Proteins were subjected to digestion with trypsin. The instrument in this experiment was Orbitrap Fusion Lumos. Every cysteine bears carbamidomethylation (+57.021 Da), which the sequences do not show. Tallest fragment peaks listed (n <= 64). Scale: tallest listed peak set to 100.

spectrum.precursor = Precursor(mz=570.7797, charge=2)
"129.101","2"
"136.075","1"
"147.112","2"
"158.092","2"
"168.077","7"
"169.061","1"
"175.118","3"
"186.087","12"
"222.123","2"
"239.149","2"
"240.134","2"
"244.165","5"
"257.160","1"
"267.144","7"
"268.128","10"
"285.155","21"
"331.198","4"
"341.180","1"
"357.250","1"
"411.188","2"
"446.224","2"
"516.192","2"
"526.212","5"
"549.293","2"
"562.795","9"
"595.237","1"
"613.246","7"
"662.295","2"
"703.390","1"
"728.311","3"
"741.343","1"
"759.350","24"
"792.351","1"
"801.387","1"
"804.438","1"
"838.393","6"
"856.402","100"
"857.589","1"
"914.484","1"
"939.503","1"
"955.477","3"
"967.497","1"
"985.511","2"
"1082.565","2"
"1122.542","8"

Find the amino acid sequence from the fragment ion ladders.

The 2+ precursor at m/z 570.7797 corresponds to a neutral mass of 1139.545 Da.

y ions, from the C-terminus, starting at water plus a proton (19.018):
y1 147.112: +128.094 = K
y2 244.165: +97.053 = P
y3 331.198: +87.033 = S
y4 446.224: +115.026 = D
y6 662.295: +216.071 = possibly D + T, or E + S
y7 759.350: +97.055 = P
y8 856.402: +97.052 = P
y9 955.477: +99.075 = V
From the final y ion to the whole peptide (MH+): 185.08 = possibly A + N, or G + Q

b series from the N-terminal end, starting value H+ (1.007):
b2 186.087: +185.080 = possibly A + N, or G + Q
b3 285.155: +99.068 = V

The steps fix [185.080 Da]VPP[216.071 Da]DSPK, where a mass stands for residues that they leave open.

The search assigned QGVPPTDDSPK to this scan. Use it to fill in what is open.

- QG: calculated 185.080, observed 185.080
- TD: calculated 216.075, observed 216.071
Whole peptide: calculated 1139.546 Da, measured 1139.545.

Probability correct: 0.99
Labelled peaks: {"856.402": "y8", "759.350": "y7", "285.155": "b3", "186.087": "b2", "268.128": "b3-NH3", "267.144": "b3-H2O", "168.077": "b2-H2O", "613.246": "PPTDDS internal", "838.393": "y8-H2O", "526.212": "PPTDD internal", "244.165": "y2", "331.198": "y3", "955.477": "y9", "446.224": "y4", "158.092": "a2", "516.192": "PTDDS internal", "662.295": "y6", "411.188": "PPTD internal", "147.112": "y1", "129.101": "y1-H2O", "169.061": "b2-NH3", "257.160": "a3", "741.343": "y7-H2O", "792.351": "b8-H2O"}